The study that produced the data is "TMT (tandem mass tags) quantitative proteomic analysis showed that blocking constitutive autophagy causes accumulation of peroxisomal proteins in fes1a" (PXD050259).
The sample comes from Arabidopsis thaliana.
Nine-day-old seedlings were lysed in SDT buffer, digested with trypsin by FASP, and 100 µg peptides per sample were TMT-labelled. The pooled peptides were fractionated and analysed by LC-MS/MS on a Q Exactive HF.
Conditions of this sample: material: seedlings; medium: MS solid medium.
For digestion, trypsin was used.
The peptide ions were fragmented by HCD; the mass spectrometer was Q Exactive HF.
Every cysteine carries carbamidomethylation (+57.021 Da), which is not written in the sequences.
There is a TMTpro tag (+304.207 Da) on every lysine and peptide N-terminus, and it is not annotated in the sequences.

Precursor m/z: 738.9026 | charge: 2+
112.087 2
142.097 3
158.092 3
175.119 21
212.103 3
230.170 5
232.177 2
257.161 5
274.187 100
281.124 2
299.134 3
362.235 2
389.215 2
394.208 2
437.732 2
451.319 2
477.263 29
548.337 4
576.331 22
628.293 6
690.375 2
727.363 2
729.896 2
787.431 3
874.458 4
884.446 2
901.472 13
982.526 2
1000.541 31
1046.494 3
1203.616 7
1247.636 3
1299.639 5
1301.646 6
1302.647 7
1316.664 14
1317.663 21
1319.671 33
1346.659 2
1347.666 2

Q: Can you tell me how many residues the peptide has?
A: Length: 11 residues.

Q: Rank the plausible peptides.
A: GDVPNSLTDVR [almost certain]

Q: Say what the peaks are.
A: 112.087 [immonium R-NH3] | 158.092 [y1-NH3] | 175.119 [y1] | 212.103 [PN internal] | 257.161 [y2-NH3] | 274.187 [y2] | 281.124 [PNS-H2O internal] | 299.134 [PNS internal] | 362.235 [b1] | 389.215 [y3] | 477.263 [b2] | 548.337 [a3] | 576.331 [b3] | 628.293 [PNSLTD internal] | 690.375 [y6] | 729.896 [precursor-H2O^2] | 787.431 [b5] | 874.458 [b6] | 884.446 [y8-NH3] | 901.472 [y8] | 982.526 [y9-H2O] | 1000.541 [y9] | 1203.616 [b9]

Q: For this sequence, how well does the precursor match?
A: With a calculated m/z of 738.9025, the error comes to +0.1 ppm.

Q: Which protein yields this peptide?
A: Chaperone protein ClpB1 (CLPB1, P42730), residues 227 to 237; the same sequence is also encoded elsewhere (other genes: 1).